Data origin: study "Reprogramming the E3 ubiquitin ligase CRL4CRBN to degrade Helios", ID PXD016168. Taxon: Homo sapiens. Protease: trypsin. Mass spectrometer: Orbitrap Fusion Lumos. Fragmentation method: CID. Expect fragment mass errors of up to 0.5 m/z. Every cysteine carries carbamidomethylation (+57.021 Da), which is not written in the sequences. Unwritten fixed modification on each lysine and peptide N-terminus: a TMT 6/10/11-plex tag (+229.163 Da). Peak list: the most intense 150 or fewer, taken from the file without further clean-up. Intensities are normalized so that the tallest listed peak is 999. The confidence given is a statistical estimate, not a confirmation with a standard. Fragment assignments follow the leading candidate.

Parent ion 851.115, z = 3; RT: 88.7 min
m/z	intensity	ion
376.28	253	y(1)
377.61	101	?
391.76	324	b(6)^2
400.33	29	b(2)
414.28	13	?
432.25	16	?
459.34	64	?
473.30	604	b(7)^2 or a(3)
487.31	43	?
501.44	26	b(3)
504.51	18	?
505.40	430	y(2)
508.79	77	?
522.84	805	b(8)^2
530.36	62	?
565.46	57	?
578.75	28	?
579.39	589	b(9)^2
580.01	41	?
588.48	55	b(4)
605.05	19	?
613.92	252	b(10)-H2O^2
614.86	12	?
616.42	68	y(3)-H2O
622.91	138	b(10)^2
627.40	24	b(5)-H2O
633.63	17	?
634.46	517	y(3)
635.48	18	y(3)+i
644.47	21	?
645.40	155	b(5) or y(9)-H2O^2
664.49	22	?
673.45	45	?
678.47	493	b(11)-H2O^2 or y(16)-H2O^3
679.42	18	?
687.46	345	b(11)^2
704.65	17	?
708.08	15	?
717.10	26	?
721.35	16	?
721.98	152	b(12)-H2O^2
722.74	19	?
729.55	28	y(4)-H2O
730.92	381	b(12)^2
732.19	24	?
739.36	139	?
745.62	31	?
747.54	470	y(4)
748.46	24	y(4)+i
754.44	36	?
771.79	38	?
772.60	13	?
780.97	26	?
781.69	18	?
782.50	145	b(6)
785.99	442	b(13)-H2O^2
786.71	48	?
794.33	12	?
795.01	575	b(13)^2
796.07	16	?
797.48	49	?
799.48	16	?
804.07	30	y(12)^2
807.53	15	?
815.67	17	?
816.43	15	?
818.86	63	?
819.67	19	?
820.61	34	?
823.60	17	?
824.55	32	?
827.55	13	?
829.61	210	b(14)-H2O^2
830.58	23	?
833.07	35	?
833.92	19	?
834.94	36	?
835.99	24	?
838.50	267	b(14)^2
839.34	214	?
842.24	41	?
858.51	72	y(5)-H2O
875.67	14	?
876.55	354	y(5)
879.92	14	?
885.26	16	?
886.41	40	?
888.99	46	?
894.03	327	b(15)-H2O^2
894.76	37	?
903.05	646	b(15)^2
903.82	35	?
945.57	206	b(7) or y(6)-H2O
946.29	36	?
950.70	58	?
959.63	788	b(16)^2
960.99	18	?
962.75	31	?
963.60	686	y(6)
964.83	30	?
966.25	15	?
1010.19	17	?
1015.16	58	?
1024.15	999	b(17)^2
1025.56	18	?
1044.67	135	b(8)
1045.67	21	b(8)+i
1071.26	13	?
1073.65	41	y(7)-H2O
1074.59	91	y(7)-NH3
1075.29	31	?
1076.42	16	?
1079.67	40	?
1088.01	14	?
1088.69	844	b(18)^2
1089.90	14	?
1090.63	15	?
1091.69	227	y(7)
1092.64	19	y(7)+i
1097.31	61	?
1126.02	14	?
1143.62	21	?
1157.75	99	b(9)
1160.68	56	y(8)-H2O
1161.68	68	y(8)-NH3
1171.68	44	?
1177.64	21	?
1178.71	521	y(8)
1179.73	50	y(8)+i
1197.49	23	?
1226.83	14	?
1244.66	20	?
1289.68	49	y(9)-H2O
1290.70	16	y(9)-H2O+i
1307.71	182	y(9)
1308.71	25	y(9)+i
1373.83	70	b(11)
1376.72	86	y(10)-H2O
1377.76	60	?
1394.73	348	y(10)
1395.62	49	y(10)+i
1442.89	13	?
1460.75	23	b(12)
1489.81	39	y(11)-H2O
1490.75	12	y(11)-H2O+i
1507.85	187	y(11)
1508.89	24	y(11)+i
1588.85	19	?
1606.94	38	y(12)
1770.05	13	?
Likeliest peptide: AVTSGHYVLSESQSELEEK - 0.99
Matched intensity: 85%
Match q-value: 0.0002
Taxon: Homo sapiens
Measured neutral mass: 2550.323 Da
Order not shown by the fragments: A1-V2, G5-H6